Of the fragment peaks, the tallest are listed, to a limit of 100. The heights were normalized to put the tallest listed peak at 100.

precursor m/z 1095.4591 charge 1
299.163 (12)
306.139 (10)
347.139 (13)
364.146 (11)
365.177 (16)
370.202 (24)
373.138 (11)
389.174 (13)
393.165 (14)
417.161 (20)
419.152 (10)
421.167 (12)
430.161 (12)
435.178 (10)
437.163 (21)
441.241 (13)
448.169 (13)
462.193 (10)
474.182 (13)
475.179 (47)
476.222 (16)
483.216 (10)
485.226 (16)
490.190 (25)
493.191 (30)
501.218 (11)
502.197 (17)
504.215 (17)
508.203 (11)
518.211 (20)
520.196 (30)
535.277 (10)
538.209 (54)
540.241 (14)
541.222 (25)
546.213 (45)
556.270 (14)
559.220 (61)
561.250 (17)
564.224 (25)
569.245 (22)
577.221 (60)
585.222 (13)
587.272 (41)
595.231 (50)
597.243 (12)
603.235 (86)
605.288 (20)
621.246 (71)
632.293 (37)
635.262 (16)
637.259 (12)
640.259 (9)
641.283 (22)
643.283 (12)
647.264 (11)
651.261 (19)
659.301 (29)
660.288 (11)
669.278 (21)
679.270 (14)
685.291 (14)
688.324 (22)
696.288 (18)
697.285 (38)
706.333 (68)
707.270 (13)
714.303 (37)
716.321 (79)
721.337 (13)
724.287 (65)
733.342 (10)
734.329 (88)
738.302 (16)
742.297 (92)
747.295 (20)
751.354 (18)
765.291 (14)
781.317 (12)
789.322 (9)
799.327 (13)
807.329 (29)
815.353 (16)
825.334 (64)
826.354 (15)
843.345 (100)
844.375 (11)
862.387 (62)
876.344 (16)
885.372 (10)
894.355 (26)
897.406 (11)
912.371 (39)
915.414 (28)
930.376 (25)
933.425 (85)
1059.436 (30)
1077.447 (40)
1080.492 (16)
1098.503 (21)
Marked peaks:
659.301: y6
437.163: b4
538.209: b5
595.231: b6
742.297: b7
843.345: b8
930.376: b9
483.216: y4-H2O
540.241: y5-H2O
641.283: y6-H2O
520.196: b5-H2O
577.221: b6-H2O
724.287: b7-H2O
825.334: b8-H2O
912.371: b9-H2O
714.303: a7
815.353: a8
1077.447: p-H2O
306.139: internal TGF
364.146: internal FDT
421.167: internal FDTG
Proposed sequence: SSFDTGFTSF (0.99)
Elemental formula: C50H66N10O18; Theoretical neutral mass: 1094.4557 Da; Precursor error: -3.5 ppm; Bond coverage: 6 of 9; Neutral mass: 1094.452 Da; Residues whose order the peaks leave open: S1-D4

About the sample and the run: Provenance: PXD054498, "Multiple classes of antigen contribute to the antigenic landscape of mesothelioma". Sample: Homo sapiens. Sample details: material: pleural effusion cells; clinical group: epithelioid malignant pleural mesothelioma; extract: HLA class I peptides (W6/32 immunoprecipitation). Digestion protocol: none (no protease). Instrument for these spectra: Bruker Daltonics timsTOF series.